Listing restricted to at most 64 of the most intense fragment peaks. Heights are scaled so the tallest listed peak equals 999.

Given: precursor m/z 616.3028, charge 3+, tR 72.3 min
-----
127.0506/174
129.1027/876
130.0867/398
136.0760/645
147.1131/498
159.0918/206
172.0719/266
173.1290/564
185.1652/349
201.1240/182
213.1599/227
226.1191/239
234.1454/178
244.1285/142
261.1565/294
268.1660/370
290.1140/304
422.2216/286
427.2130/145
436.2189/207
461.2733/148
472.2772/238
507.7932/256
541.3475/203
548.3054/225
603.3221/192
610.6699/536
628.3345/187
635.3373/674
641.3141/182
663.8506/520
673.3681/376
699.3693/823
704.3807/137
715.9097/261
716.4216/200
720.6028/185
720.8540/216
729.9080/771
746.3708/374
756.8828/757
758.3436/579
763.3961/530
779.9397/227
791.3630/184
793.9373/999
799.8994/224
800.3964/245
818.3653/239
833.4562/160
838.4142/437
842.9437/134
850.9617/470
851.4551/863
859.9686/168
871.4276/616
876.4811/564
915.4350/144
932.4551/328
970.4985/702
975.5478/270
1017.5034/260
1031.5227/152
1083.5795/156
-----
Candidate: GNYDAAQRGPGGVWAAEK
Chance of being right: 0.90
Mods: none | Chemical formula: C80H119N25O26 | Mass error: +5.8 ppm | Share of listed intensity explained: 26% | Cleavages seen: 6 of 17
Peak identities:
y1-H2O+ 129.1027
y1-NH3+ 130.0867
Y immonium 136.0760
y1+ 147.1131
W immonium 159.0918
b2+ 172.0719
y12++ 628.3345
y13++ 663.8506
y14++ 699.3693
y15++ 756.8828
y8-NH3+ 800.3964
y16++ 838.4142

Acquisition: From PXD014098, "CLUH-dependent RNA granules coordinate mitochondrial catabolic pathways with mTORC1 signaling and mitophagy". The specimen is from Mus musculus. Sample conditions: material: primary hepatocytes; genotype: liver-specific Cluh knockout. The proteins underwent trypsin digestion. Acquisition: HCD on Q Exactive.